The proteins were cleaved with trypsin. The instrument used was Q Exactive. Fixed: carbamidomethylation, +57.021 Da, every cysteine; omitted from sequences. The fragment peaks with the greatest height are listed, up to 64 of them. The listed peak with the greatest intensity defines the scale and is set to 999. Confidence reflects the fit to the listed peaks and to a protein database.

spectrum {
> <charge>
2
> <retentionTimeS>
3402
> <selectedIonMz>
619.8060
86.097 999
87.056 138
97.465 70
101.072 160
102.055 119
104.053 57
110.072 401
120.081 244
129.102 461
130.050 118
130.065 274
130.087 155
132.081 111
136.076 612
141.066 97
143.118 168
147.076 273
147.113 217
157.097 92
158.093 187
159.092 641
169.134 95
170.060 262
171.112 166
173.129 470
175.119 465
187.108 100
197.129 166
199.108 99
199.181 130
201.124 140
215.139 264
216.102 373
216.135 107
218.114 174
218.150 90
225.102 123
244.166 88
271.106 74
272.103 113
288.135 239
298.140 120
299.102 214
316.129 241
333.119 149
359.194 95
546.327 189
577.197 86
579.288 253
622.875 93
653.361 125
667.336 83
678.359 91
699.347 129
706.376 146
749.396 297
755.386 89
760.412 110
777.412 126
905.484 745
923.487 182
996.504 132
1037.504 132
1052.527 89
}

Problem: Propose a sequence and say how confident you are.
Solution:
1) WEYDVSKIAQ (prob. 99%)

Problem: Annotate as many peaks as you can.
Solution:
86.10 imm. L/I
101.07 imm. Q
102.06 imm. E
130.05 y1-NH3
136.08 imm. Y
147.08 y1
159.09 imm. W
218.11 y2
288.14 a2
316.13 b2
546.33 y5
760.41 y7
905.48 y8-H2O
923.49 y8
1052.53 y9

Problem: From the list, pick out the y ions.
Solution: y1, y2, y5, y7, y8 and y9.

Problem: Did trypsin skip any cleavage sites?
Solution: Cleavage did not occur after K7; the total is 1.

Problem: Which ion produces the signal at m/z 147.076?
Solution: m/z 147.076 is identified as y1, representing the last residue (Q), charge 1+.